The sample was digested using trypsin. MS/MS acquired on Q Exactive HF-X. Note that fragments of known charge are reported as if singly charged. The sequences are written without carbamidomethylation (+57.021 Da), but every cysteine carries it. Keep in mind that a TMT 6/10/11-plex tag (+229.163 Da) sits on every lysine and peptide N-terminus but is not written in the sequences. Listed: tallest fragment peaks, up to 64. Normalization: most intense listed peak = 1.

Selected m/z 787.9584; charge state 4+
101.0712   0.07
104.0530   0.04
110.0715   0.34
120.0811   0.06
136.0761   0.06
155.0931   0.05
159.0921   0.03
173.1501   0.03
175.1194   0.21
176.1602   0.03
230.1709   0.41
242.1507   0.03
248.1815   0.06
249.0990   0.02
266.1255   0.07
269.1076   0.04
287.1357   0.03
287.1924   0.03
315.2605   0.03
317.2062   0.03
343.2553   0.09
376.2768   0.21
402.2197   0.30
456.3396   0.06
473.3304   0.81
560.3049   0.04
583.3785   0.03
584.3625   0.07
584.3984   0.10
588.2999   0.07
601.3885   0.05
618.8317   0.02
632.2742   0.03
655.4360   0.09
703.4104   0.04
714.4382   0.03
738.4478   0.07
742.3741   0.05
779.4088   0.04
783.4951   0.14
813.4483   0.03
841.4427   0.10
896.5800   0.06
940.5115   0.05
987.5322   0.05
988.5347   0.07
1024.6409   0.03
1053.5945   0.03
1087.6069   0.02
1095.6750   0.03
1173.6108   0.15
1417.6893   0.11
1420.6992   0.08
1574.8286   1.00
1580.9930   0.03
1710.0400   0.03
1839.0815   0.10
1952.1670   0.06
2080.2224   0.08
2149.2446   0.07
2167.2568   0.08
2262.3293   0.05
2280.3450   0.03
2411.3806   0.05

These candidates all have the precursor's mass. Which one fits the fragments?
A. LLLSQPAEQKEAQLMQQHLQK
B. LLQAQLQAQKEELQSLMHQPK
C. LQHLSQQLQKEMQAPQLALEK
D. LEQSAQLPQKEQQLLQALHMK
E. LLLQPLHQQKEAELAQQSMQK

B fits best.

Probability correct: 99%
Labelled peaks: 376.2768 is y1 | 473.3304 is y2 | 601.3885 is y3 | 738.4478 is y4 | 343.2553 is b1 | 456.3396 is b2 | 584.3984 is b3 | 655.4360 is b4 | 783.4951 is b5 | 896.5800 is b6 | 1024.6409 is b7 | 1095.6750 is b8 | 1580.9930 is b10 | 1710.0400 is b11 | 1839.0815 is b12 | 1952.1670 is b13 | 2080.2224 is b14 | 2167.2568 is b15 | 2280.3450 is b16 | 2411.3806 is b17 | 583.3785 is y3-H2O | 584.3625 is y3-NH3 | 2149.2446 is b15-H2O | 2262.3293 is b16-H2O | 315.2605 is a1 | 242.1507 is int(LQ) | 266.1255 is int(HQ) | 269.1076 is int(MH) | 101.0712 is imm(Q) | 104.0530 is imm(M) | 110.0715 is imm(H) | 230.1709 is cleaved tag